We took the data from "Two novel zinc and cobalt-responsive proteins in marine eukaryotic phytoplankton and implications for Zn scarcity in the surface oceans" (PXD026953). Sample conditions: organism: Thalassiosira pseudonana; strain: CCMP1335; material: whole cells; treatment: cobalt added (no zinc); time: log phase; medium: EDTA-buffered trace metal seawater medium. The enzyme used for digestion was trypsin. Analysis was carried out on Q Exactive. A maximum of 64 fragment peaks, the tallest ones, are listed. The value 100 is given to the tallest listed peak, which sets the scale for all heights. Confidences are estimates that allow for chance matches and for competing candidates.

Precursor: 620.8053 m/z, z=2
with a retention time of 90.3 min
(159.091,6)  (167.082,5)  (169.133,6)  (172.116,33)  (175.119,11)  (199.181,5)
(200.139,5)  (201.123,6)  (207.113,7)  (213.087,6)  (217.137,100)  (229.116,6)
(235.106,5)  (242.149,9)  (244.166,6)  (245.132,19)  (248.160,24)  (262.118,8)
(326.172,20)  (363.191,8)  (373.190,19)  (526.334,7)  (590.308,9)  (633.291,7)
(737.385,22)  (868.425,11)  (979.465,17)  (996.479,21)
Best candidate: MIQMFNLDTK
Match confidence: very high, 99%
Close rivals: none in contention
Chemical formula: C54H89N13O16S2; Mass error: -2.5 ppm; Explained intensity: 70%; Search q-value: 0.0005; Source protein: Clathrin heavy chain (CHC, B8C8U9); Location: 82-91; Precursor neutral mass: 1239.596 Da; Order taken from the database: M1-I2, N6-L7, T9-K10
Fragment annotation:
- 201.123: int LD-CO
- 217.137: a2
- 229.116: int LD
- 242.149: int IQ
- 245.132: b2
- 248.160: y2
- 262.118: int FN
- 363.191: y3
- 373.190: b3
- 590.308: y5
- 633.291: b5-H2O
- 737.385: y6
- 868.425: y7
- 979.465: y8-NH3
- 996.479: y8